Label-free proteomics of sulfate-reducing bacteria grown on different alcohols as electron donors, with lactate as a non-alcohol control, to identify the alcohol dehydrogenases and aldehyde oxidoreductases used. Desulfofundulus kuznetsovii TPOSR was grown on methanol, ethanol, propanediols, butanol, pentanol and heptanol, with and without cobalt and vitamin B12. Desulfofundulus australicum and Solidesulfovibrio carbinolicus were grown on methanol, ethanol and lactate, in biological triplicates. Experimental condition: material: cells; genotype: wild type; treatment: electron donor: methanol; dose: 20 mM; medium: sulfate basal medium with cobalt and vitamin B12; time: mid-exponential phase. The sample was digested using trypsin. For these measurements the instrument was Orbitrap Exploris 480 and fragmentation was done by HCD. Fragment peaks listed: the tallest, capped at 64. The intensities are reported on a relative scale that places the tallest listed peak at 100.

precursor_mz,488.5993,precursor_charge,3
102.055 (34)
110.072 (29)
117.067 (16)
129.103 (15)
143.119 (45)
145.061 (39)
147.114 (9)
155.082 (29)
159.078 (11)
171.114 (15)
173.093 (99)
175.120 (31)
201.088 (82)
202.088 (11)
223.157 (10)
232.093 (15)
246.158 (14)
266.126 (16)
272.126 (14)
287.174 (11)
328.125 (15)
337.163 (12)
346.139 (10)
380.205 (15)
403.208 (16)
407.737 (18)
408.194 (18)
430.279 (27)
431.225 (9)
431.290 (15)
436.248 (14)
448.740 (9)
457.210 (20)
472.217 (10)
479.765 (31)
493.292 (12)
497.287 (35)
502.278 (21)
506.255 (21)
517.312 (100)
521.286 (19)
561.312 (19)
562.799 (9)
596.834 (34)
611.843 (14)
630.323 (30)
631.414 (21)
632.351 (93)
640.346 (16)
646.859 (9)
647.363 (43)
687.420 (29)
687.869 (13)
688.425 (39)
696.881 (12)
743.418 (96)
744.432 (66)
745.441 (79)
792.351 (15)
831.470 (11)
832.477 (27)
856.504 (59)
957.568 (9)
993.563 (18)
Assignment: AEAAGAHIIQVNNR
Certainty: 0.99
Formula: C61H102N22O20
Monoisotopic mass: 1462.7641 Da
Matched intensity: 42%
Backbone bonds with an ion: 10 of 13
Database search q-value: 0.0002
Residues the ladder does not order: G5-A6, I9-Q10
Fragment assignments:
* 102.055 = immonium E
* 110.072 = immonium H
* 173.093 = a2
* 175.120 = y1
* 201.088 = b2
* 266.126 = int GAH
* 272.126 = b3
* 337.163 = int AGAH
* 403.208 = y3
* 497.287 = y8++
* 502.278 = y4
* 561.312 = y10++
* 596.834 = y11++
* 632.351 = y12++
* 687.869 = y13-H2O++
* 696.881 = y13++
* 743.418 = y6
* 856.504 = y7
* 993.563 = y8